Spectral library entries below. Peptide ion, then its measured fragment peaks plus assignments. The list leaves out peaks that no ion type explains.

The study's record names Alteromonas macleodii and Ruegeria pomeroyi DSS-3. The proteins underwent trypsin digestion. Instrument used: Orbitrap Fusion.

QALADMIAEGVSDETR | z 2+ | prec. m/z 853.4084
(172.107,21) (a2)
(175.119,61) (y1)
(182.092,19) (b2-18)
(200.103,28) (b2)
(276.166,21) (y2)
(296.159,27) (b3-17)
(300.155,25) (int. LAD)
(313.187,35) (b3)
(405.209,22) (y3)
(481.241,25) (b5-18)
(482.224,52) (y9^2)
(607.268,22) (y5)
(763.358,47) (y7)
(844.895,17) (prec-17^2)
(892.399,31) (y8)
(963.436,100) (y9)
(1076.521,39) (y10)
(1207.563,33) (y11)
(1322.590,36) (y12)
(1393.627,31) (y13)
Probability: 0.99